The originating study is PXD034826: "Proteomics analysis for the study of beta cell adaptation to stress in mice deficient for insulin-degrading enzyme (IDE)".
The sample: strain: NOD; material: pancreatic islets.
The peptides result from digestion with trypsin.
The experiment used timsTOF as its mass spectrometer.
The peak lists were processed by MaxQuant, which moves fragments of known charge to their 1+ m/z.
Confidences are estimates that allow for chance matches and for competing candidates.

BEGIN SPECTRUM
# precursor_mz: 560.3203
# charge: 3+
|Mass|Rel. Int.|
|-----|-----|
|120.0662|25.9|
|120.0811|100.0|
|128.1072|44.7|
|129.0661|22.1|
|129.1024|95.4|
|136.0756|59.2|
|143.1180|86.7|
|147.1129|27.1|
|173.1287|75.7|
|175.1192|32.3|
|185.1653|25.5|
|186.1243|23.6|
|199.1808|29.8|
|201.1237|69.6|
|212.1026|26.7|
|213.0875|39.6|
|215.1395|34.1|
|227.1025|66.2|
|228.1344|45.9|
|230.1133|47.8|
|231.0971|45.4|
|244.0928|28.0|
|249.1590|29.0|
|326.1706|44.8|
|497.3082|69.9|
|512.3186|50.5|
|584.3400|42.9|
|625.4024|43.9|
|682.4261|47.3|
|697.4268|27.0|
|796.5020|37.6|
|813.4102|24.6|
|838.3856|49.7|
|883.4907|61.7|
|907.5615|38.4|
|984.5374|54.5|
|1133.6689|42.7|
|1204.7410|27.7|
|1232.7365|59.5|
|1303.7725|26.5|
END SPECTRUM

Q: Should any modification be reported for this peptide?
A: No modification to report.

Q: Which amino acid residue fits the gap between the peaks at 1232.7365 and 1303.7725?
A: The gap amounts to 71.0360; the matching residue is alanine (A) at residue mass 71.0371.

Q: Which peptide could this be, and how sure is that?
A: RLLELGPKPEVAQQT
P(correct): 0.99

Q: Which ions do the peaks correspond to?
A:
ion	m/z
y1	120.0662
y2-H2O	230.1133
y2-NH3	231.0971
int(PEV)	326.1706
b4	512.3186
b5	625.4024
b6	682.4261
b10	1133.6689
a11	1204.7410
b11	1232.7365
b12	1303.7725

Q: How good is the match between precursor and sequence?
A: The deviation from the calculated m/z of 560.3211 is -1.4 ppm.